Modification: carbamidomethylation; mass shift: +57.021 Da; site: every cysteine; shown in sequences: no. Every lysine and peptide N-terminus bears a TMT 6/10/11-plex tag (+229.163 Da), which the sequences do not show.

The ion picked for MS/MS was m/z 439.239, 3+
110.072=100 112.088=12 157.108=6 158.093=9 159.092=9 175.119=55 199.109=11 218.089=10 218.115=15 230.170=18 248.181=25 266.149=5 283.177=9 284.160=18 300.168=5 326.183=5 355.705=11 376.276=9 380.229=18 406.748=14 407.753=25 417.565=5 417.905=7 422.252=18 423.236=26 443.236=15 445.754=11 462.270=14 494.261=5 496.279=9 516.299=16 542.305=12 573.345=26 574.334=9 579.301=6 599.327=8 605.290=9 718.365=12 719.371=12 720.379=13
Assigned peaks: y1+ = 175.119, b3+ = 573.345, b4++ = 355.705, b6++ = 462.270, y1-H2O+ = 157.108, y1-NH3+ = 158.093, y4-CH4SO+ = 443.236, y5-CH4SO+ = 542.305, parent-CH4SO+++ = 417.905, immonium H = 110.072, immonium R-NH3 = 112.088, whole tag = 230.170
Candidate: LTEHVNAM(+15.99)R, fairly confident, 95%
Mods: oxidation on M8 | Calculated mass: 1314.6917 Da | Cleavages seen: 4 of 8 | Organism: Rattus norvegicus | Observed mass: 1314.695 Da | Order not shown by the fragments: L1-E3, V5-N6, A7-M8

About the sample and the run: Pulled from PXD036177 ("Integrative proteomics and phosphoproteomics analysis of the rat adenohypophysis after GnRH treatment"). Sample origin: Rattus norvegicus. Digestion of the proteins employed trypsin. Spectra were recorded on Q Exactive HF using HCD fragmentation.